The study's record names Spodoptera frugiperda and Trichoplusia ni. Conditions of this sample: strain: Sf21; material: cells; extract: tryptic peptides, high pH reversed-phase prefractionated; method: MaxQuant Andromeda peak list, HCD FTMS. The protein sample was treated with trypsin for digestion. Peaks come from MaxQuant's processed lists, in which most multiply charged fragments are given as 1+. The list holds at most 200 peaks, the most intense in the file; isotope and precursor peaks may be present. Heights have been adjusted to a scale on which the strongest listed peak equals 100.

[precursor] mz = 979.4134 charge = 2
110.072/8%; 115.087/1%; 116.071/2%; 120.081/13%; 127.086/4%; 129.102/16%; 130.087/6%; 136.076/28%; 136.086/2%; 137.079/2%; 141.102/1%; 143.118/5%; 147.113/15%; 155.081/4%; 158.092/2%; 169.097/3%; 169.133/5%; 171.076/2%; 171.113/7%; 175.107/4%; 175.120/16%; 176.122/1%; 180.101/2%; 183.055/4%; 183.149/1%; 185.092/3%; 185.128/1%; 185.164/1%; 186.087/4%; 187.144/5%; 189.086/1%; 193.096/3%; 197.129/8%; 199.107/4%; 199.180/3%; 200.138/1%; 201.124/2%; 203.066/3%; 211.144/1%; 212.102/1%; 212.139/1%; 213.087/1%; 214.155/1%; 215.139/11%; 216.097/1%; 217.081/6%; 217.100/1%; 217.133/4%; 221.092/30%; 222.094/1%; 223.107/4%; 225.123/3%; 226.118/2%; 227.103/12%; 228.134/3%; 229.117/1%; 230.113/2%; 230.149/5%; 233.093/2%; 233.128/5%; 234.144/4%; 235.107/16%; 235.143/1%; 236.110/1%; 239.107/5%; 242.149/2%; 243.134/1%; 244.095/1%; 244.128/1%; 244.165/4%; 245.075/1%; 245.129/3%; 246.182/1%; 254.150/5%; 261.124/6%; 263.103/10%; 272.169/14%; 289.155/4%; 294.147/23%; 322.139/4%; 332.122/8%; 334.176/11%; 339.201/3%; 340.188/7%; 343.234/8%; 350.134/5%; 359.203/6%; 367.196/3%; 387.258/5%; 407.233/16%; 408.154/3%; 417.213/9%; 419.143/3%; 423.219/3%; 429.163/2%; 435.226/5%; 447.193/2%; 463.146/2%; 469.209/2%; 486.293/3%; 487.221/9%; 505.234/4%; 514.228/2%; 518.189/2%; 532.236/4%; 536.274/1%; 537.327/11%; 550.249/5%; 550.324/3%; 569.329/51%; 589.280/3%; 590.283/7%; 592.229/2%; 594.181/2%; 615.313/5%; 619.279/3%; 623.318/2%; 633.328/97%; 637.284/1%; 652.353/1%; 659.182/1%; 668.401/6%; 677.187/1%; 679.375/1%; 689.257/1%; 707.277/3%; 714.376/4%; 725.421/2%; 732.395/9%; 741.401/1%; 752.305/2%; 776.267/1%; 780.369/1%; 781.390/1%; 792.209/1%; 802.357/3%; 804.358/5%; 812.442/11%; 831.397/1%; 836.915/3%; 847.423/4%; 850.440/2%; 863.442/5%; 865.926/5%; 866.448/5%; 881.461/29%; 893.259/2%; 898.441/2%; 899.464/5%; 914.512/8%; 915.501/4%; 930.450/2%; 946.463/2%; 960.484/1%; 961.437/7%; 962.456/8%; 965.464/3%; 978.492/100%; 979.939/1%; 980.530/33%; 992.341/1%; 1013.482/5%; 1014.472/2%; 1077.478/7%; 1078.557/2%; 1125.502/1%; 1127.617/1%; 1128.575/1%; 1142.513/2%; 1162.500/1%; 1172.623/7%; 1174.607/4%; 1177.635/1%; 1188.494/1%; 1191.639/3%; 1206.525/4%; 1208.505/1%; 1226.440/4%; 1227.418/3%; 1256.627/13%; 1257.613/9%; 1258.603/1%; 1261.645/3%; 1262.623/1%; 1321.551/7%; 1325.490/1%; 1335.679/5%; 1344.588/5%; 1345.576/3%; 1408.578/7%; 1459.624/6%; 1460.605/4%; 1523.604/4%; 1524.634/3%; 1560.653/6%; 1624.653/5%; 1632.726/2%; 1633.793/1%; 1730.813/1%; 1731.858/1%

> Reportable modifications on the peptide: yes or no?
Affirmative: oxidation on M16.

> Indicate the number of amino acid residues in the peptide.
17 amino acid residues.

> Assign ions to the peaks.
y(1) 147.113 | y(2) 294.147 | y(3) 407.233 | y(4) 536.274 | y(5) 633.328 | y(6) 732.395 | y(7) 847.423 | y(8) 962.456 | y(9) 1077.478 | y(10) 1206.525 | y(11) 1321.551 | y(12) 1408.578 | y(13) 1523.604 | y(14) 1624.653 | b(2) 221.092 | b(3) 334.176 | b(4) 435.226 | b(5) 550.249 | b(6) 637.284 | b(7) 752.305 | b(11) 1226.440 | b(12) 1325.490 | y(1)-H2O 129.102 | y(1)-NH3 130.087 | y(2)-CH4SO 230.149 | y(3)-CH4SO 343.234 | y(5)-CH4SO 569.329 | y(5)-H2O 615.313 | y(6)-CH4SO 668.401 | y(9)-CH4SO 1013.482 | y(12)-CH4SO 1344.588 | y(14)-CH4SO 1560.653 | b(4)-H2O 417.213 | b(5)-H2O 532.236 | b(6)-H2O 619.279 | a(2) 193.096 | int. PEL 340.188 | int. TDSD 419.143 | int. PELM(+15.99) 487.221 | Y immonium 136.076 | Y immonium isotope 137.079 | b(2) isotope 222.094

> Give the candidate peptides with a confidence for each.
YGLTDSDEDDDVPELM(+15.99)K 99%

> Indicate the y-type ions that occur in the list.
y1, y2, y3, y4, y5, y6, y7, y8, y9, y10, y11, y12, y13 and y14.

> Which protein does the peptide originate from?
Nuclear pore complex protein Nup98-Nup96 (LOC118280944, A0A9R0F2A6, Spodoptera frugiperda), residues 970 to 986.

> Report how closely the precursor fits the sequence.
Since the calculated m/z is 979.4146, the error works out to -1.2 ppm.

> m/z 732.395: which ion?
It is y(6) at m/z 732.395: the last 6 residues (VPELMK), charge 1+.